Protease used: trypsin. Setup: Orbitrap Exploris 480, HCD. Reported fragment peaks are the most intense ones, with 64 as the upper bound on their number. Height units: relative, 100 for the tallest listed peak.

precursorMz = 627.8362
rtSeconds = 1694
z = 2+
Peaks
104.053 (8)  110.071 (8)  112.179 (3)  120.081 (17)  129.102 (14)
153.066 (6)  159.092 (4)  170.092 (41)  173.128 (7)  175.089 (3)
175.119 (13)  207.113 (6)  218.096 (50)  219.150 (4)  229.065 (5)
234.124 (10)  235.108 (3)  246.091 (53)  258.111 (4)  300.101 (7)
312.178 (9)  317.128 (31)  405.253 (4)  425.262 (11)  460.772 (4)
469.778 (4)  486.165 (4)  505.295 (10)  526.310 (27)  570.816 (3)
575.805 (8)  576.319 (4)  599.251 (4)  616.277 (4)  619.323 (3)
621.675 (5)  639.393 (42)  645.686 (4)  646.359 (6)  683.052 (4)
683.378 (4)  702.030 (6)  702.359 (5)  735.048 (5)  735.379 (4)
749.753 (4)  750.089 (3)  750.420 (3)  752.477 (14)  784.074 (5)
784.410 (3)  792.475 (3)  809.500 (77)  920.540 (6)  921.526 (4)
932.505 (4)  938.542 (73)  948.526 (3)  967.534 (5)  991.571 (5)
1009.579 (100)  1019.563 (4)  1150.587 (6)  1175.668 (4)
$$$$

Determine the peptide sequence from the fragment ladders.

In neutral form, the 2+ precursor at m/z 627.8362 has a mass of 1253.658 Da.

y ions: C-terminus first, starting mass water plus a proton (19.018):
y1 175.119: +156.101 = R
y2 312.178: +137.059 = H
y3 425.262: +113.084 = L/I
y4 526.310: +101.048 = T
y5 639.393: +113.083 = L/I
y6 752.477: +113.084 = L/I
y7 809.500: +57.023 = G
y8 938.542: +129.042 = E
y9 1009.579: +71.037 = A
Last y -> MH+ (whole peptide): 245.09 = a gap, perhaps M + N

b-ion ladder, read starting at the N-terminus, from a single proton (1.007):
b2 246.091: +245.084 = a gap, perhaps M + N
b3 317.128: +71.037 = A
b(n) 616.277: +299.149 = a gap, perhaps L/I + W

Combined: (245.084 Da)AEGLLTLHR. These steps give only the mass of each gap. Any L could be I.

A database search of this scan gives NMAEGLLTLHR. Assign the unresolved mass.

Gap 245.084 -> NM (245.083)
The whole peptide comes to 1253.655 Da, against 1253.658 measured.

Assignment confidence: 99%
Fragment ions: 104.053 M immonium | 110.071 H immonium | 175.119 y1 | 218.096 a2 | 229.065 b2-NH3 | 246.091 b2 | 258.111 int. AEG | 300.101 b3-NH3 | 312.178 y2 | 317.128 b3 | 405.253 y7(2+) | 425.262 y3 | 460.772 y8-H2O(2+) | 469.778 y8(2+) | 486.165 b5-NH3 | 505.295 y9(2+) | 526.310 y4 | 570.816 y10(2+) | 599.251 b6-NH3 | 616.277 b6 | 619.323 p-NH3(2+) | 639.393 y5 | 752.477 y6 | 792.475 y7-NH3 | 809.500 y7 | 920.540 y8-H2O | 938.542 y8 | 991.571 y9-H2O | 1009.579 y9